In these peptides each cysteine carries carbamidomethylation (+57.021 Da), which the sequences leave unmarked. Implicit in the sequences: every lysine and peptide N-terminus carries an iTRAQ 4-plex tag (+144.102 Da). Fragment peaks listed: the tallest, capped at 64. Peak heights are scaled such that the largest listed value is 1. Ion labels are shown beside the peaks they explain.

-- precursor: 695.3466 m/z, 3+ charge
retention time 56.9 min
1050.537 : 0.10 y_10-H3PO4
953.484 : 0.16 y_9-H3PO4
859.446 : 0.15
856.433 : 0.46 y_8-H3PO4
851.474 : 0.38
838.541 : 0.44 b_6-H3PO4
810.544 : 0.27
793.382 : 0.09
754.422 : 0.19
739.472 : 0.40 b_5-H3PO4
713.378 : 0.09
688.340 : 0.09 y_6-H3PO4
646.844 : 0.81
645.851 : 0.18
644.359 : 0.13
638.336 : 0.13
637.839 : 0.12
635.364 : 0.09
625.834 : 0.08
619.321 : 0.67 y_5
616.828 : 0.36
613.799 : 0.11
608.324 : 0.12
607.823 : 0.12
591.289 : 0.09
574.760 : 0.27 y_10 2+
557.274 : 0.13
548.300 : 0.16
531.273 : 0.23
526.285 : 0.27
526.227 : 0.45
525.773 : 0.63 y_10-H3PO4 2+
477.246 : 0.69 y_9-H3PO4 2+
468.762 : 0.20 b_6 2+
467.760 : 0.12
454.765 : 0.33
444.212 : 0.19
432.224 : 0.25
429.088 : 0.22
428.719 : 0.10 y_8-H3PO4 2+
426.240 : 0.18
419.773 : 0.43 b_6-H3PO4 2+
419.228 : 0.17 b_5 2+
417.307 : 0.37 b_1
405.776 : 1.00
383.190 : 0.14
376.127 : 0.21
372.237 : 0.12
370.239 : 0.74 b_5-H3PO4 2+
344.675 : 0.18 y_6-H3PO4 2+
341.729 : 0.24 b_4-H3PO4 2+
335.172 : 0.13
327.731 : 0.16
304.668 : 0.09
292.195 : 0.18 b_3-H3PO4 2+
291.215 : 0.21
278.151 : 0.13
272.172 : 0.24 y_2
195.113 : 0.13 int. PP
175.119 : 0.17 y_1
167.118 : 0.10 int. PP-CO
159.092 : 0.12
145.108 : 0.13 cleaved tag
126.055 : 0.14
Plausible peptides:
  KPS(ph)VGVPPPAS(ph)PSYPR	confident, 98%
Modified residues: phosphorylation on S3 and phosphorylation on S11 | Molecular formula: C83[13C]6H144N22[15N]2O29P2 | Error: +1.5 ppm | Explained intensity: 46% | Bonds covered: 6 of 15 | Order not fixed by the main ion series: P2-G5, P7-S11, P12-Y14

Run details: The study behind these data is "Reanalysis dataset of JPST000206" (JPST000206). Sample species: Homo sapiens. The protein sample was treated with trypsin for digestion. Instrument of acquisition: LTQ Orbitrap Velos.